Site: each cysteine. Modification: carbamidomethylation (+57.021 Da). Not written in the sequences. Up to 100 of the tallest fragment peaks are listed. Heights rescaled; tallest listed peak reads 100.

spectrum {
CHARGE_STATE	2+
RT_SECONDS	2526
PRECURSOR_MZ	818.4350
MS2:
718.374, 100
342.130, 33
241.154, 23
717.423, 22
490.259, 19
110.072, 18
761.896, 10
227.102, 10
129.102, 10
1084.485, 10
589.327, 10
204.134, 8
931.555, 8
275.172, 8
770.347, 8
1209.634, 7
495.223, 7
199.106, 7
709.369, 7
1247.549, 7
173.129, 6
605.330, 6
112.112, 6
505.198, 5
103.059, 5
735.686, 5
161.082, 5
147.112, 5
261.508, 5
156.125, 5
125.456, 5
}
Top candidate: LSPEDYTLKVSQAGK (0.99)
Chemical formula: C72H118N18O25
Theoretical neutral mass: 1634.8516 Da
Precursor error: +2.4 ppm
Matched intensity: 71%
Bond coverage: 10 of 14
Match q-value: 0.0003
Source protein: Cathepsin D (CTSD, P07339)
Order not shown by the fragments: P3-E4, D5-Y6, T7-L8, S11-Q12
Peak annotations:
y1: 147.112
y2: 204.134
y3: 275.172
y5: 490.259
y6: 589.327
y7: 717.423
y9: 931.555
y11: 1209.634
y11 2+: 605.330
y13 2+: 718.374
y14 2+: 761.896
y1-H2O: 129.102
y13-H2O 2+: 709.369
a2: 173.129
internal-PE-CO: 199.106
internal-PE: 227.102
internal-PED: 342.130

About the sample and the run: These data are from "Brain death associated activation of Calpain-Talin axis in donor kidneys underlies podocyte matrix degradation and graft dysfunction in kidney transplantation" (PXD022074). The origin of the sample is Homo sapiens. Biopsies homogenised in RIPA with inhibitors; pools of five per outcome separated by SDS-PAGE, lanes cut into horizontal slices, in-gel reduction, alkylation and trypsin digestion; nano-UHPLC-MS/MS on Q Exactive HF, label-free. Sample conditions: run type: fraction series; material: kidney cortex biopsy, pooled; fraction: gel slice 18. The peptides result from digestion with trypsin. Which instrument? Q Exactive HF.